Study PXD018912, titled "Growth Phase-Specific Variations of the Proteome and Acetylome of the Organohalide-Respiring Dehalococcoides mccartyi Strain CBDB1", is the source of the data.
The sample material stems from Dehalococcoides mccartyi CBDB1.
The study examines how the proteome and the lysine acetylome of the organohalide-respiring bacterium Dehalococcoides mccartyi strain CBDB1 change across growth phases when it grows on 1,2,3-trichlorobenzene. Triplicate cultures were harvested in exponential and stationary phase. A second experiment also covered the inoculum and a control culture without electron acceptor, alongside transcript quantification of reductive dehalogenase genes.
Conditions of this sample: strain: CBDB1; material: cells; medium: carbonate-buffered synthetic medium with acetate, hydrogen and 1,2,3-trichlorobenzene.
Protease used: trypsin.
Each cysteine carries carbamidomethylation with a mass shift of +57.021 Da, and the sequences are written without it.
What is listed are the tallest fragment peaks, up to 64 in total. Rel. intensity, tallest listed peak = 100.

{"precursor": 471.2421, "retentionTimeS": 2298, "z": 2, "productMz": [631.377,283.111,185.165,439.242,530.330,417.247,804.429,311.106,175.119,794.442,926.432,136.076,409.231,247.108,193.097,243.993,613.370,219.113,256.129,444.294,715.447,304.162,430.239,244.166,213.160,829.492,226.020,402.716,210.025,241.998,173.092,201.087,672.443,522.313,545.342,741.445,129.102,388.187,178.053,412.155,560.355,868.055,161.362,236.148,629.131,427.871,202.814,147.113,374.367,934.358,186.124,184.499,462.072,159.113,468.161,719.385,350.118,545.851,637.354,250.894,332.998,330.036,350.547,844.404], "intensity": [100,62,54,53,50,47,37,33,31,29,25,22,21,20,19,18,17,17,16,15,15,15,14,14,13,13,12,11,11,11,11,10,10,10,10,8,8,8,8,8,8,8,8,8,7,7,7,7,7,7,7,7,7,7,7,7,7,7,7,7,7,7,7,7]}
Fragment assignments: 175.119 y1 +R, 304.162 y2 +E, 417.247 y3 +I, 530.330 y4 +I, 631.377 y5 +T, 794.442 y6 +Y, 311.106 b2 +M[Oxidation]Y, 412.155 b3 +T, 613.370 y5-H2O, 247.108 b2-CH4SO, 283.111 a2, 439.242 precursor-CH4SO^2+, 136.076 Imm-Y
Possible peptides:
#1 M[Oxidation]YTIIER - 0.99
Theoretical neutral mass: 940.4688 Da
Organism: Dehalococcoides mccartyi
Measured neutral mass: 940.470 Da